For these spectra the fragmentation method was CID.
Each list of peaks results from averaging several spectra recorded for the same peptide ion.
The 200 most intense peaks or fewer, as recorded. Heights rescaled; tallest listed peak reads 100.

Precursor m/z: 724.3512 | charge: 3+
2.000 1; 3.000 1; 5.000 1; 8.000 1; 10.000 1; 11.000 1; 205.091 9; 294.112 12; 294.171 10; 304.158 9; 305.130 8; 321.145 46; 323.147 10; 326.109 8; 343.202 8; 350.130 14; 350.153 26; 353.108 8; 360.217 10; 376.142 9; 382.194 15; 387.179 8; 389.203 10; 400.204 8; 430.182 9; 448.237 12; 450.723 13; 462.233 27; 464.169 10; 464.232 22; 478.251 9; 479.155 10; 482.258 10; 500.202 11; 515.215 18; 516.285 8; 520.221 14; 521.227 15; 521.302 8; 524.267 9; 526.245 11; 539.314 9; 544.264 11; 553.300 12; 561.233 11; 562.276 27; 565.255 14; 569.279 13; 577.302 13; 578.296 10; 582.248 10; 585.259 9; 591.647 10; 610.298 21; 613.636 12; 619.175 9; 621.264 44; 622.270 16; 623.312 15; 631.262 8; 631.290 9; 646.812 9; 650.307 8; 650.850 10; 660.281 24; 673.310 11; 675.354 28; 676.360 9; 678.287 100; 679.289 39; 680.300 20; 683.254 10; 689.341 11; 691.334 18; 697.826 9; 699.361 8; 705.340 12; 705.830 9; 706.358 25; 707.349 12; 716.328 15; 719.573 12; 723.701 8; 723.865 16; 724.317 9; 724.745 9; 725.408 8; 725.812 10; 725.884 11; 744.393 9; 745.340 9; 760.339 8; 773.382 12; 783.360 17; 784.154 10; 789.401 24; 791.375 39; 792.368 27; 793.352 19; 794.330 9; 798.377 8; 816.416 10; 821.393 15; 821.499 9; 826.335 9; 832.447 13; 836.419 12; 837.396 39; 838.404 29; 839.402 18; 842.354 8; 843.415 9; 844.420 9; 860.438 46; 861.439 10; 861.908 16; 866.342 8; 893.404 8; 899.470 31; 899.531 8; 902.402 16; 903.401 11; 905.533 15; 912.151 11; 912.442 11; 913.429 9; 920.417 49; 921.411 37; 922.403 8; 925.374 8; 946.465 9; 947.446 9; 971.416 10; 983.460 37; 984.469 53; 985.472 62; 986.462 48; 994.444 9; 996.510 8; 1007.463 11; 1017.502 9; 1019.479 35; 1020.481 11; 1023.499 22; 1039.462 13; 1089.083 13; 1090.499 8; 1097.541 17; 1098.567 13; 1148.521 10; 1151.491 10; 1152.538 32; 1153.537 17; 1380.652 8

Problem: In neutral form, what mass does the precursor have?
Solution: 2170.032 Da; that is (m/z − 1.00728) times 3.

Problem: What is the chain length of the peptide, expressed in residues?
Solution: Length: 19 residues.

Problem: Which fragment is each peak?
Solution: y4 at 520.22; y5 +T at 621.26; y6 +G at 678.29; y7 +L at 791.38; y8 +E at 920.42; y9 +V at 1019.48; y10 +E at 1148.52; b3 +VLF at 360.22; b5 +SD at 562.28; b6 +I at 675.35; b7 +N at 789.40; b8 +A at 860.44; b9 +Y at 1023.50; b10 +E at 1152.54; b12 +VE at 1380.65; y3-H2O at 387.18; y6-H2O at 660.28; y8-H2O at 902.40; y17-NH3^2 at 971.42; b5-H2O at 544.26; b8-NH3 at 843.42; a8 at 832.45; int. FSD at 350.13; int. SDIN at 430.18; int. INAY at 462.23; y5+i at 622.27; b6+i at 676.36; y6+i at 679.29; y6+2i at 680.30; y7+i at 792.37; b8-NH3+i at 844.42; b8+i at 861.44; y8-H2O+i at 903.40; y8+i at 921.41; y8+2i at 922.40; y9+i at 1020.48; b10+i at 1153.54

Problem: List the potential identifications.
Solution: VLFSDINAYEVELGTDEEK
Conf.: very high

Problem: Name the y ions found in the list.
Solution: y4, y5, y6, y7, y8, y9 and y10.

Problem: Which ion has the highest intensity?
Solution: The annotation at m/z 678.287 is y6, which stands for the last 6 residues (GTDEEK), charge 1+.

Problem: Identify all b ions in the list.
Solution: b3, b5, b6, b7, b8, b9, b10 and b12.